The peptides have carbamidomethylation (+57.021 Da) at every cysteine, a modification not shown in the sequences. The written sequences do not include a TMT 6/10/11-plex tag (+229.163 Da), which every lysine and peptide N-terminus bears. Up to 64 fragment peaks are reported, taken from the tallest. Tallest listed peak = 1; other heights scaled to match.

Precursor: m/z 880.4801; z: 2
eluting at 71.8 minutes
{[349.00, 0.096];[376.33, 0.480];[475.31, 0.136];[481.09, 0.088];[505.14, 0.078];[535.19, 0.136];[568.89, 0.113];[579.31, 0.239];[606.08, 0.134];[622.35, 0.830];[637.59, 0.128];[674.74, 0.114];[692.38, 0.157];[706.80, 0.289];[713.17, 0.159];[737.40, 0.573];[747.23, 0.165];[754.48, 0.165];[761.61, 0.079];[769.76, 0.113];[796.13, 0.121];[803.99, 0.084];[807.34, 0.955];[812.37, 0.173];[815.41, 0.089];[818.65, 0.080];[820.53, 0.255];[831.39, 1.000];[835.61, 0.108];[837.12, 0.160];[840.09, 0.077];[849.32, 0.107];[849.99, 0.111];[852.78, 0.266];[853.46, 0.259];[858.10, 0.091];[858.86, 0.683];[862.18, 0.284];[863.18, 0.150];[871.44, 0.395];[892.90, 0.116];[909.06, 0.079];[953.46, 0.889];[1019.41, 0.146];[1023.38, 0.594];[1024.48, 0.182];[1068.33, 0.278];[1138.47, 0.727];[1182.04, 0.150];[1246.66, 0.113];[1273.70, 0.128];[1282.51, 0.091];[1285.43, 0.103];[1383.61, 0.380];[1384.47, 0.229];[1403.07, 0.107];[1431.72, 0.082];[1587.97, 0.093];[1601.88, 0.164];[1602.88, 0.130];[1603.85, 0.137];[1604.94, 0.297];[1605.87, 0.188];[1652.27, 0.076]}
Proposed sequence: FTTLDTDDFVK
Match confidence: 99%
Modified residues: only the fixed ones; Elemental formula: C75[13C]8H128N14[15N]2O25; Monoisotopic mass: 1758.9446 Da; Precursor error: +0.6 ppm; Explained intensity: 49%; Backbone bonds with an ion: 9 of 10; Precursor neutral mass: 1758.946 Da; Order not shown by the fragments: T6-D7
Fragment matches:
376.33: y1
475.31: y2
535.19: y7^2
579.31: b3
622.35: y3
692.38: b4
737.40: y4
807.34: b5
871.44: p-18^2
953.46: y6
1023.38: b7
1024.48: b7 M+1
1068.33: y7
1138.47: b8
1282.51: y9
1285.43: b9
1383.61: y10
1384.47: y10 M+1

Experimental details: The study covers Homo sapiens and Mus musculus. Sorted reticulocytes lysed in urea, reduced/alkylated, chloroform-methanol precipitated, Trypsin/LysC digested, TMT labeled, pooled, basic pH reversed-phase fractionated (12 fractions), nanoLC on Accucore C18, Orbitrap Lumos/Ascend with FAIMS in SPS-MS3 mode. Experimental condition: material: sorted blood reticulocytes; method: TMT multiplexed, SPS-MS3 with FAIMS; fraction: BPRP fraction 06. The peptides come from proteins digested with trypsin. Fragmentation | CID. The fragment scans are low resolution (about ±0.5 m/z).